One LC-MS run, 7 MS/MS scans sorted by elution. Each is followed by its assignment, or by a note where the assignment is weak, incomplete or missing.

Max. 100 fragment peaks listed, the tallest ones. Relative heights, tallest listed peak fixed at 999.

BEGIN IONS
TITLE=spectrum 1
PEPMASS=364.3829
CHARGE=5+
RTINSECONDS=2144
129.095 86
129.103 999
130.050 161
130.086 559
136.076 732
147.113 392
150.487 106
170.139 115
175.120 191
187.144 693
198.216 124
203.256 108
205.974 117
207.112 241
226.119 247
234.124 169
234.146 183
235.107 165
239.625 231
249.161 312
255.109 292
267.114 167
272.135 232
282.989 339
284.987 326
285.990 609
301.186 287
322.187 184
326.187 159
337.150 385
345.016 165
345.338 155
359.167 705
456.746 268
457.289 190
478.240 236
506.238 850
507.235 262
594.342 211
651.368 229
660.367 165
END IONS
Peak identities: 147.113 [y(1) +K] | 301.186 [y(3) +PG] | 457.289 [y(4) +R] | 594.342 [y(5) +H] | 651.368 [y(6) +G] | 326.187 [y(6)++] | 456.746 [y(8)++ +NF] | 272.135 [b(2) +DR] | 359.167 [b(3) +S] | 506.238 [b(4) +F] | 129.103 [y(1)-H2O] | 130.086 [y(1)-NH3] | 255.109 [b(2)-NH3] | 478.240 [a(4)]
Peptide: DRSFENGVNFGHRPGK with an M+1 precursor [high, 95%]

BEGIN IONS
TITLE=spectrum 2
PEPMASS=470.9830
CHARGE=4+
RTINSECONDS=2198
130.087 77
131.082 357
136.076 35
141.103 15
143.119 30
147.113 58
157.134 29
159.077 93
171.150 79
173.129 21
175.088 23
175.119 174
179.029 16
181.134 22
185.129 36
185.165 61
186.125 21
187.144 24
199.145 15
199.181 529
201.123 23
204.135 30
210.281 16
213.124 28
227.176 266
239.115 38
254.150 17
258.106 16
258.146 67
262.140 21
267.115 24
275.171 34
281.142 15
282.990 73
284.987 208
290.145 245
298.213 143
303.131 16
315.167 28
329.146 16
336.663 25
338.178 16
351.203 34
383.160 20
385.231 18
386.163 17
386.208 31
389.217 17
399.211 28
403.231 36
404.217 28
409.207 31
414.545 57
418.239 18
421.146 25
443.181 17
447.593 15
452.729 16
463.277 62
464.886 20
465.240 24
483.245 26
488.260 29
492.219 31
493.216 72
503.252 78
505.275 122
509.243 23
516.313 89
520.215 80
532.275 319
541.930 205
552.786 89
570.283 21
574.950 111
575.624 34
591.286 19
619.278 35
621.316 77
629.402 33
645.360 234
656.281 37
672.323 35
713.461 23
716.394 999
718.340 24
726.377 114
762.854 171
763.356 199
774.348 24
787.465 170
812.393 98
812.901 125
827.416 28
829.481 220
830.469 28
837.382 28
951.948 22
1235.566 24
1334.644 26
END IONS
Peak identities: 175.119 [y(1) +R] | 290.145 [y(2) +D] | 281.142 [y(4)++ +RD] | 452.729 [y(7)++ +ITE] | 503.252 [y(8)++ +T] | 552.786 [y(9)++ +V] | 621.316 [y(10)++ +H] | 414.545 [y(10)+++] | 762.854 [y(13)++ +N[Ammonia-loss]GE] | 812.393 [y(14)++ +V] | 541.930 [y(14)+++] | 574.950 [y(15)+++ +V] | 159.077 [b(2) +SA] | 258.146 [b(3) +V] | 774.348 [y(6)-NH3] | 131.082 [a(2)] | 383.160 [VN[Ammonia-loss]GE internal] | 421.146 [N[Ammonia-loss]GEH internal] | 763.356 [y(13)++ isotope] | 812.901 [y(14)++ isotope]
Peptide: SAVVN[Ammonia-loss]GEHVTITERDDR [moderate, 70%]

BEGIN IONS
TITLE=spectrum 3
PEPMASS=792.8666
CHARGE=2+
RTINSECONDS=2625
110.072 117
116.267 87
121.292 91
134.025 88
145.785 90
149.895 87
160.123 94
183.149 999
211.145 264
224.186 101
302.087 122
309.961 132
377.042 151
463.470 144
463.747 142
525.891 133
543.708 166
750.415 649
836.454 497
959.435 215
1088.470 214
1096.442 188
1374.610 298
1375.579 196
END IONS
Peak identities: 959.435 [y(8)] | 1088.470 [y(9) +E] | 1374.610 [y(12) +ANT] | 211.145 [b(2) +PI] | 183.149 [a(2)]
Peptide: PIANTEYSGDYAQR [low, 60%]

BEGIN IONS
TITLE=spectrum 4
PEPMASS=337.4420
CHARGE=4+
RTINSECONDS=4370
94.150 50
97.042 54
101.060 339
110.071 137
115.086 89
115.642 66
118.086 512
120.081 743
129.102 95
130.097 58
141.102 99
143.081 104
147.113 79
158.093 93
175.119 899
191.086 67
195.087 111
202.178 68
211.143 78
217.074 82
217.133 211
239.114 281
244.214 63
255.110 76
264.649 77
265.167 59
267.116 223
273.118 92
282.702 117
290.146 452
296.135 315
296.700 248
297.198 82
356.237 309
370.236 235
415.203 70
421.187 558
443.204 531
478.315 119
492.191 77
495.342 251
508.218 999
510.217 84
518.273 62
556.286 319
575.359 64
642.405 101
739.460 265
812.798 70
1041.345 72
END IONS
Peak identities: 175.119 [y(1) +R] | 290.146 [y(2) +D] | 421.187 [y(3) +M] | 508.218 [y(4) +S] | 495.342 [b(4)] | 296.700 [b(5)++ +P] | 739.460 [b(6) +F] | 370.236 [b(6)++] | 158.093 [y(1)-NH3] | 273.118 [y(2)-NH3] | 478.315 [b(4)-NH3] | 211.143 [PI internal] | 120.081 [Imm-F]
Peptide: KRPIPFVSMDR with an M+1 precursor [low, 50%]; KRPLPFVSMDR with an M+1 precursor [low, 50%]
I/L variants: identical fragment masses.

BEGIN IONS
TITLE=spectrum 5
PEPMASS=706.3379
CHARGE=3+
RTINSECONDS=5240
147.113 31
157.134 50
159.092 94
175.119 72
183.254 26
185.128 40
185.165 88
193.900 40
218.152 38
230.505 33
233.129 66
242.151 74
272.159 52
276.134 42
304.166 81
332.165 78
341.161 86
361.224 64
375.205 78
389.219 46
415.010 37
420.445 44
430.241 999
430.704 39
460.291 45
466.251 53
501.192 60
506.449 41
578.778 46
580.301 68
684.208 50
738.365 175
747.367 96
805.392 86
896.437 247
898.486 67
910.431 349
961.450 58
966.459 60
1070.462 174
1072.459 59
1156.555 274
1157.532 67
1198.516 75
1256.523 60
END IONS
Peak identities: 175.119 [y(1) +R] | 466.251 [y(4) +PGH] | 580.301 [y(6) +GG] | 738.365 [y(8) +GT] | 896.437 [y(10) +GT] | 1156.555 [y(12) +PY] | 578.778 [y(12)++] | 185.128 [b(2) +IA] | 242.151 [b(3) +G] | 389.219 [b(4) +F] | 961.450 [b(10)] | 332.165 [y(7)-H2O++] | 157.134 [a(2)] | 361.224 [a(4)] | 276.134 [AGF internal] | 304.166 [GFV internal] | 375.205 [AGFV internal]
Peptide: IAGFVAQGGC[Carbamidomethyl]PYGTGTGGPGHR [high, 90%]

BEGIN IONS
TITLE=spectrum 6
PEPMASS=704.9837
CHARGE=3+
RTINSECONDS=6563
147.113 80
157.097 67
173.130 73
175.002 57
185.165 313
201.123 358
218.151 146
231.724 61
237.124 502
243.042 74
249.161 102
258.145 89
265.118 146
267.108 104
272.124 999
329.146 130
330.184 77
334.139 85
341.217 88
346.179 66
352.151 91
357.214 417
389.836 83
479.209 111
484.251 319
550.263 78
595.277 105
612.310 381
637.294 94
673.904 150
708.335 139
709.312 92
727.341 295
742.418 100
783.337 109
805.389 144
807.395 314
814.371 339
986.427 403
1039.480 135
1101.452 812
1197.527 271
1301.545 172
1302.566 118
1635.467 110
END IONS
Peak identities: 147.113 [y(1) +K] | 218.151 [y(2) +A] | 484.251 [y(4) +HE] | 612.310 [y(5) +Q] | 727.341 [y(6) +N[Deamidated]] | 814.371 [y(7) +S] | 986.427 [y(9) +GD] | 1101.452 [y(10) +D] | 783.337 [y(14)++] | 157.097 [b(2) +VG] | 272.124 [b(3) +D] | 201.123 [y(2)-NH3] | 595.277 [y(5)-NH3] | 237.124 [YT-CO internal] | 265.118 [YT internal] | 267.108 [HE internal] | 334.139 [TYS-H2O internal] | 352.151 [TYS internal]
Peptide: VGDIYTYSIDGDSN[Deamidated]QHEAK [high, 90%]; VGDIYTYSIDGDSNQ[Deamidated]HEAK [very low, 5%]
The site of the modification is ambiguous.

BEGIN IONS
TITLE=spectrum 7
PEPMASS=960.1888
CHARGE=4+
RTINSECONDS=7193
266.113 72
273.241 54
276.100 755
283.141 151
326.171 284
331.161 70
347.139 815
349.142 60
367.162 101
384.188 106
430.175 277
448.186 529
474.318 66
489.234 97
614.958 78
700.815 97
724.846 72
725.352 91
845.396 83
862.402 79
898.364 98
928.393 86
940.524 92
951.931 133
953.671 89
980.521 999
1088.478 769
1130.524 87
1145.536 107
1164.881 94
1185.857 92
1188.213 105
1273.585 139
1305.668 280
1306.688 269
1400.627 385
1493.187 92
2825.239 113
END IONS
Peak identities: 331.161 [y(6)++] | 862.402 [y(8) +SN] | 1088.478 [y(10) +PE] | 1400.627 [y(13) +PTN] | 700.815 [y(13)++] | 1130.524 [y(30)+++] | 276.100 [b(2) +M[Oxidation]Q] | 347.139 [b(3) +A] | 448.186 [b(4) +T] | 283.141 [b(3)-CH4SO] | 384.188 [b(4)-CH4SO] | 430.175 [b(4)-H2O] | 1145.536 [b(10)-H2O] | 326.171 [PLD internal] | 489.234 [PLDY internal]
Peptide: M[Oxidation]QATPLDYVQEPSKEESQEETPTNPESNKGDENV with an M+1 precursor [low, 55%]

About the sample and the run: The digesting enzyme was trypsin.